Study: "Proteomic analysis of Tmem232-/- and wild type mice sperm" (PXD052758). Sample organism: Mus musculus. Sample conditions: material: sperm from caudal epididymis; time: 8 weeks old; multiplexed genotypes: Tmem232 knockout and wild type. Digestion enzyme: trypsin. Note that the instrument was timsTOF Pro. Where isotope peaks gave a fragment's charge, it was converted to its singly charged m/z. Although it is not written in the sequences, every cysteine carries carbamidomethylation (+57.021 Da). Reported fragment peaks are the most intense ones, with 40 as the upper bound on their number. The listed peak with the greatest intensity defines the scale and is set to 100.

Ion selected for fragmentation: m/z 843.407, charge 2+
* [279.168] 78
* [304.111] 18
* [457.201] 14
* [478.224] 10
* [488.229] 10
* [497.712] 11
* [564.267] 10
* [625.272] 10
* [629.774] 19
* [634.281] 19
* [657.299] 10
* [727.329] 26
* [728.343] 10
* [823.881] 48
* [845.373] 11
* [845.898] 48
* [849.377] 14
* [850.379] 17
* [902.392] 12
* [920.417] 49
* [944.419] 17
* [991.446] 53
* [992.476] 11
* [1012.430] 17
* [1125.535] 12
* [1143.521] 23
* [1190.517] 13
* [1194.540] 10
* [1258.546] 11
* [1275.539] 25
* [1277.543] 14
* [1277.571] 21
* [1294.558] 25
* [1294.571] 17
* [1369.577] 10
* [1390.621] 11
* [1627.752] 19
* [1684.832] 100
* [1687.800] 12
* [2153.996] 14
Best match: YTPSGQSGAAASESLFI [0.90]
Chemical formula: C74H112N18O27 | Intensity explained: 35% | Bonds covered: 6 of 16 | From protein: Fructose-bisphosphate aldolase A (Aldoa, P05064) | Organism: Mus musculus | Peptide ends: one end was not made by the enzyme | Order taken from the database: Y1-Q6, S7-A9, S12-S14, F16-I17
Peak identities: 279.168: y2, 991.446: b11, 920.417: b10, 1294.558: b14, 634.281: b6, 457.201: int. PSGQS, 1277.543: b14-NH3, 849.377: b9, 1190.517: b13-NH3, 902.392: b10-H2O, 1390.621: b15-NH3